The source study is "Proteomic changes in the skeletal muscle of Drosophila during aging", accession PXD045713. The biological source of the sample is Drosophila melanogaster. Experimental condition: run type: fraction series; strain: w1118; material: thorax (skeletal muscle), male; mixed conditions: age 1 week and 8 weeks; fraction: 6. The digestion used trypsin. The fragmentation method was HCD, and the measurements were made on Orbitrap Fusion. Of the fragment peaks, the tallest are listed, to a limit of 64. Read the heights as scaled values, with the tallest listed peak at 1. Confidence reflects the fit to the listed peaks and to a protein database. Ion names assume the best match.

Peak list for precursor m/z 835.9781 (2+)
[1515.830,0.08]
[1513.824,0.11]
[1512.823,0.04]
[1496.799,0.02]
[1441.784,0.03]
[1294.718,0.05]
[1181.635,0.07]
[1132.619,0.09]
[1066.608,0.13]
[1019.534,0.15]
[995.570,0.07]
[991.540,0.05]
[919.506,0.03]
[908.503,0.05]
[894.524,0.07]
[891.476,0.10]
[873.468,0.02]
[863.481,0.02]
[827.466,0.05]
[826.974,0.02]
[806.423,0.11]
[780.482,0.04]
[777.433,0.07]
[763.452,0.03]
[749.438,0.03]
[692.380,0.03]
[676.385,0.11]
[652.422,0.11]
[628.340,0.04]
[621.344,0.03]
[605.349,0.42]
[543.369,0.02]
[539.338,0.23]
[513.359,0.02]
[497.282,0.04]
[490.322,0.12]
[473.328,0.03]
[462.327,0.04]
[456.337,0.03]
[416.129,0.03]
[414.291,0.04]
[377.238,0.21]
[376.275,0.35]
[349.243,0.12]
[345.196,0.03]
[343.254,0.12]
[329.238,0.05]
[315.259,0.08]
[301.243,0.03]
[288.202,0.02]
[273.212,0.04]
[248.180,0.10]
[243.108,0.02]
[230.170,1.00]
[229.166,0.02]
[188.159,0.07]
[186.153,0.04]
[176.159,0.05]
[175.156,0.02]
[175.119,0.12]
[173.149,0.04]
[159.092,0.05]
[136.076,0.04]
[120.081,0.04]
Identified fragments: 120.081 -> imm(F); 136.076 -> imm(Y); 230.170 -> tag ion; 243.108 -> internal-NQ; 349.243 -> a(1); 376.275 -> y(1); 377.238 -> b(1); 462.327 -> a(2); 490.322 -> b(2); 539.338 -> y(2); 605.349 -> b(3); 652.422 -> y(3); 676.385 -> b(4); 749.438 -> a(5); 763.452 -> y(4)-NH3; 777.433 -> b(5); 780.482 -> y(4); 826.974 -> precursor-H2O++; 827.466 -> precursor-NH3++; 863.481 -> a(6); 873.468 -> b(6)-H2O; 891.476 -> b(6); 894.524 -> y(5); 991.540 -> a(7); 995.570 -> y(6); 1019.534 -> b(7); 1066.608 -> y(7); 1132.619 -> b(8); 1181.635 -> y(8); 1294.718 -> y(9)
Matches: {"[TMT6plex]-FLDATNQLYK[TMT6plex]": "very high, 99%"}
Modifications: a TMT 6/10/11-plex tag on the N-terminus and a TMT 6/10/11-plex tag on K10
Calculated mass: 1669.9445 Da
Mass error: -1.7 ppm
Share of listed intensity explained: 70%
Cleavages seen: 9 of 9
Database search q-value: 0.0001
Protein: Cullin-4A (Cul4, Q5BI50)
Protein positions: 296-305
Observed mass: 1669.942 Da
Stretches of unproven order: none